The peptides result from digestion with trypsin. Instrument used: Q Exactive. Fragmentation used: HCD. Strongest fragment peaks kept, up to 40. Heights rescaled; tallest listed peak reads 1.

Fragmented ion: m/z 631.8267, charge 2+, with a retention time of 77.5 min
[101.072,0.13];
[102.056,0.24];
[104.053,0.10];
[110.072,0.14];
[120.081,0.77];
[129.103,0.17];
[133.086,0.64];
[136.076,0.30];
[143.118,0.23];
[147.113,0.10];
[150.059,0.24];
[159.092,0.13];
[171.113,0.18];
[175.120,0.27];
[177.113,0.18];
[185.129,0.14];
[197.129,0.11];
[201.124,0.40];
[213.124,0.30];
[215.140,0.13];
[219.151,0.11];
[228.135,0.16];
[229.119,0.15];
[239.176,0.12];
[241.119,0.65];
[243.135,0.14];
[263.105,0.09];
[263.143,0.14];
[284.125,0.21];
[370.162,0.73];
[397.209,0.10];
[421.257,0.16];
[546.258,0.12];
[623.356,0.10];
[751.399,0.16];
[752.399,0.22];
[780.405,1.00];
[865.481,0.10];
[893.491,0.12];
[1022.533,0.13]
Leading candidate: [Delta:H(2)C(2)]-VDELPFDFVR (prob. 0.85)
PTMs: an acetaldehyde adduct on the N-terminus; Monoisotopic mass: 1261.6343 Da; Precursor error: +3.6 ppm; Intensity explained: 49%; Bonds covered: 5 of 9; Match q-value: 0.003; Observed mass: 1261.639 Da; Order not shown by the fragments: V1-D2, P5-D7, F8-V9
Fragment annotation: y1+ 175.120 | y3+ 421.257 | y6+ 780.405 | y7+ 893.491 | y8+ 1022.533 | b2+ 241.119 | b3+ 370.162 | a2+ 213.124 | internal EL-CO 215.140 | internal EL 243.135 | internal FD 263.105 | imm. E 102.056 | imm. F 120.081